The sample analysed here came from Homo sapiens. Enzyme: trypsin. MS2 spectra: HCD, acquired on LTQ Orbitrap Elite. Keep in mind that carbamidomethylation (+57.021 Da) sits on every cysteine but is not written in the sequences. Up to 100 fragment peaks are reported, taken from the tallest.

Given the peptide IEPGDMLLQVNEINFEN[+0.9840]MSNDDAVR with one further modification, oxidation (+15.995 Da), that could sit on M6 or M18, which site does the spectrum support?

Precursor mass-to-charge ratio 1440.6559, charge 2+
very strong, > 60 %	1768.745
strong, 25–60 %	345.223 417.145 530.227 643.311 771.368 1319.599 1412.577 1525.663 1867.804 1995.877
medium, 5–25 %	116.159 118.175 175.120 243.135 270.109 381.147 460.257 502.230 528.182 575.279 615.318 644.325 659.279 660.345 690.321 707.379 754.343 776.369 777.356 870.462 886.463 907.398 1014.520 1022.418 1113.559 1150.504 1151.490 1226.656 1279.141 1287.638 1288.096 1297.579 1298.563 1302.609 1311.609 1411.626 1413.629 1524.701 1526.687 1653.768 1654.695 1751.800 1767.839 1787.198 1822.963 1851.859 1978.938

Ion evidence (y12 at 1412.577, y15 at 1768.745 and y16 at 1867.804) fits M6, not M18. Modified at M6: IEPGDM[+15.9949]LLQVNEINFEN[+0.9840]MSNDDAVR.

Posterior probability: 95%
Peak assignments:
| m/z | ion |
|---|---|
| 1768.745 | y15 |
| 1867.804 | y16 |
| 1412.577 | y12 |
| 1995.877 | y17 |
| 530.227 | internal PGDM[+15.9949]L |
| 643.311 | internal PGDM[+15.9949]LL |
| 417.145 | internal PGDM[+15.9949] |
| 1319.599 | y23++ |
| 1525.663 | y13 |
| 345.223 | y3 |
| 270.109 | internal PGD |
| 907.398 | y8 |
| 1022.418 | y9 |
| 575.279 | y5 |
| 1654.695 | y14 |
| 460.257 | y4 |
| 175.120 | y1 |
| 243.135 | b2 |
| 659.279 | b6 |
| 754.343 | b7-H2O |